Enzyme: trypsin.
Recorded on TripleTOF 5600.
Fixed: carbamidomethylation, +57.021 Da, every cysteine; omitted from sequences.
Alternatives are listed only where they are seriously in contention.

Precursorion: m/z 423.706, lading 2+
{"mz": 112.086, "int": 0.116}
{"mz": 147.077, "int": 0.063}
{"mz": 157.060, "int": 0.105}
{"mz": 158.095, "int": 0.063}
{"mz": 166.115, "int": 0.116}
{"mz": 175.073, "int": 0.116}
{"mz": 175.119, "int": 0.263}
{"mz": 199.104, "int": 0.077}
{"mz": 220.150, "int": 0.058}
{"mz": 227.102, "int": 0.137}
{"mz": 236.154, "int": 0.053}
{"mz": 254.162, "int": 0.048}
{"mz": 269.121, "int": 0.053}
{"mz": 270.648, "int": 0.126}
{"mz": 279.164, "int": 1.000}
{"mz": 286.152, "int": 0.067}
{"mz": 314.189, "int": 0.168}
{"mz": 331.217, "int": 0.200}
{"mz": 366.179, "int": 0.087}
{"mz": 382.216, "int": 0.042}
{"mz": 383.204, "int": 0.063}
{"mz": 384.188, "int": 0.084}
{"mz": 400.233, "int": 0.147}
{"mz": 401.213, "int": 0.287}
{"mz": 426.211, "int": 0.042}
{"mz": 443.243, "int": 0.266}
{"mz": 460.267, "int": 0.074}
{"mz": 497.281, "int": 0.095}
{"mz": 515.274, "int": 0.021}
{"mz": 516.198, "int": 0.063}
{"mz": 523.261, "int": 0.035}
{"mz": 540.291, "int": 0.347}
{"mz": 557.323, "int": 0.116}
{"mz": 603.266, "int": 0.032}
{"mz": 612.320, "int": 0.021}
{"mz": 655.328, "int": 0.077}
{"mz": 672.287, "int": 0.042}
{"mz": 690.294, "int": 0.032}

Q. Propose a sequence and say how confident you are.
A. SSDPERR
Reliability: firm

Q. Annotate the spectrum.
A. imm R-NH3 (112.086), a(2) (147.077), b(2)-H2O (157.060), y(1)-NH3 (158.095), b(2) (175.073), y(1) (175.119), PE internal (227.102), y(4)-NH3^2 (270.648), y(4)^2 (279.164), ER internal (286.152), y(2)-NH3 (314.189), y(2) (331.217), PER internal (383.204), y(3)-NH3 (443.243), y(3) (460.267), b(5) (516.198), y(4)-NH3 (540.291), y(4) (557.323), y(5)-NH3 (655.328), b(6) (672.287)

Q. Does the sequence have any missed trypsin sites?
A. 1 altogether: after R6.

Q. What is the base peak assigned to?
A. m/z: 279.164 | Ion: y(4)^2 | Description: the last 4 residues (PERR), charge 2+

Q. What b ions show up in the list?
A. b2, b5 and b6.